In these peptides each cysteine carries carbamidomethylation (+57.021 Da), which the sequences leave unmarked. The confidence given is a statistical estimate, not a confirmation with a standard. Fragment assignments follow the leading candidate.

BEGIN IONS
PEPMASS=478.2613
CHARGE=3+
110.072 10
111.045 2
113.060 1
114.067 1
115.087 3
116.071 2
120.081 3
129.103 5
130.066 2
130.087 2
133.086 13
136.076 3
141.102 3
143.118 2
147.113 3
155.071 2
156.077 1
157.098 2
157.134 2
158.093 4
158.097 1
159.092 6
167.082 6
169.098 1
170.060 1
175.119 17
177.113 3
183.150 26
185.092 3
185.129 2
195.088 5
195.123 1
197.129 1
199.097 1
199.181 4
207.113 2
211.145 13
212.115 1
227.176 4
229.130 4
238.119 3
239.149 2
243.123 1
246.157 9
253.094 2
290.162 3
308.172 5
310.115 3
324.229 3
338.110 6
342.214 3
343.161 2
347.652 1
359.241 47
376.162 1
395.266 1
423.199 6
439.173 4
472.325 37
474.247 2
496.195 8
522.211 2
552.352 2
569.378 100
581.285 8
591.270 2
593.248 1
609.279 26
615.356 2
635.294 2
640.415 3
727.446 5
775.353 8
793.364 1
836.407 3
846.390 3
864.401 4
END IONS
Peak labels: 175.119: y1+ +R; 246.157: y2+ +A; 359.241: y3+ +L; 472.325: y4+ +L; 569.378: y5+ +P; 640.415: y6+ +A; 727.446: y7+ +S; 439.173: b3+ +WDH; 496.195: b4+ +G; 609.279: b5+ +L; 793.364: b7+ +PS; 864.401: b8+ +A; 158.093: y1-NH3+; 229.130: y2-NH3+; 342.214: y3-NH3+; 552.352: y5-NH3+; 591.270: b5-H2O+; 775.353: b7-H2O+; 846.390: b8-H2O+; 581.285: a5+; 836.407: a8+; 141.102: int. AP-CO; 157.098: int. PS-CO; 157.134: int. LA-CO; 167.082: int. PS-H2O; 169.098: int. AP; 183.150: int. LP-CO; 185.092: int. PS; 185.129: int. LA; 195.088: int. HG; 199.181: int. LL-CO; 211.145: int. LP; 227.176: int. LL; 253.094: int. DH; 308.172: int. HGL; 310.115: int. DHG; 324.229: int. PLL; 395.266: int. APLL; 423.199: int. DHGL; 110.072: immonium H; 159.092: immonium W
Peptide call: WDHGLPSAPLLAR
Probability: 0.99
Could also be: none close
Modifications: none; Monoisotopic mass: 1431.7623 Da; Mass error: -0.1 ppm; From protein: TATA box-binding protein-associated factor RNA polymerase I subunit C (Taf1c, Q6PDZ2); Protein positions: 453-465; Measured neutral mass: 1431.762 Da; Residues whose order the peaks leave open: W1-H3

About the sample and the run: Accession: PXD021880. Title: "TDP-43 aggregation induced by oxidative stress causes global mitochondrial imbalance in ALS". Derived from Mus musculus. Digestion protease: trypsin. The spectra were recorded on Q Exactive HF. Processing: isotope clusters collapsed and converted to charge 1; other peaks left as measured.